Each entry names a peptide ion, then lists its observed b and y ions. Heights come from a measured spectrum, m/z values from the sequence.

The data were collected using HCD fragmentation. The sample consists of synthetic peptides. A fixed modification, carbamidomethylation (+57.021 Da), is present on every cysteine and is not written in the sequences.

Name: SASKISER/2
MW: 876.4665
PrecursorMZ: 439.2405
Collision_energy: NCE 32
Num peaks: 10
159.076 31 b2
175.119 58 y1
304.162 8 y2
316.690 10 y5(2+)
360.206 39 y6(2+)
391.194 42 y3
395.725 17 y7(2+)
504.278 100 y4
632.373 25 y5
719.405 61 y6

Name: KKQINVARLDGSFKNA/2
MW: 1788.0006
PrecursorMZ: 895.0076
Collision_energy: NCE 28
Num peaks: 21
257.197 16 b2
332.193 15 y3
385.256 13 b3
479.261 9 y4
498.340 6 b4
623.315 36 y6
711.451 5 b6
729.415 23 b13(2+)
738.342 6 y7
766.913 14 y14(2+)
793.462 100 b14(2+)
830.960 26 y15(2+)
850.484 43 b15(2+)
938.589 7 b8
1051.673 10 b9
1078.564 16 y10
1166.700 34 b10
1291.675 21 y12
1404.759 11 y13
1457.822 8 b13
1532.818 12 y14

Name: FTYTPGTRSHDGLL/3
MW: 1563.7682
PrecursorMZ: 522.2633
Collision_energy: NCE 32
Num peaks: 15
132.102 7 y1
245.186 5 y2
249.123 22 b2
302.207 2 y3
526.778 100 y10(2+)
554.293 2 y5
577.302 27 y11(2+)
658.833 11 y12(2+)
660.802 3 b12(2+)
709.357 8 y13(2+)
797.426 1 y7
898.474 1 y8
955.496 7 y9
1052.548 62 y10
1153.596 7 y11